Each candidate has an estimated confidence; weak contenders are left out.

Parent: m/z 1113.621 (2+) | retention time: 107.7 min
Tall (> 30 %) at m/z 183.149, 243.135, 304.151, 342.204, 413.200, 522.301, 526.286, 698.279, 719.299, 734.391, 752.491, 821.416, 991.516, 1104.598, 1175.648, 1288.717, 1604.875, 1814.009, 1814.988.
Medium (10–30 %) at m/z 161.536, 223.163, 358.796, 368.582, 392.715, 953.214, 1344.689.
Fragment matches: [(243.135, "b2"), (342.204, "b3"), (522.301, "y4"), (526.286, "internal-PISDI"), (734.391, "y6"), (821.416, "y7"), (991.516, "y8"), (1104.598, "y9"), (1175.648, "y10"), (1288.717, "y11"), (1814.009, "y16")]
Ranked matches: {"LEVAPISDIIAIK[+42.0106]SPDTFVR": 0.99}
Calculated mass: 2225.2307 Da
Share of listed intensity explained: 55%
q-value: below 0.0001
Source protein: Electron transfer flavoprotein subunit alpha, mitochondrial (ETFA, P13804)
Neutral mass: 2225.227 Da
Residues the ladder does not order: L1-E2, P5-I9, P15-D16, T17-R20

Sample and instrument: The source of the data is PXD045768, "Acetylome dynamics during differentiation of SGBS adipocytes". Taxonomy: Homo sapiens. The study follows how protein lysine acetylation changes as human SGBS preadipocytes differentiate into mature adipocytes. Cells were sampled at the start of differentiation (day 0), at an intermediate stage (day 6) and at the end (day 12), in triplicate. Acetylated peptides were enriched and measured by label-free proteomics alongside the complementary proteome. Conditions of this sample: strain: SGBS; material: differentiating adipocytes (cells); treatment: adipogenic differentiation; extract: acetyl-lysine immunoaffinity enriched peptides. Cleaved with trypsin. MS used: Q Exactive HF.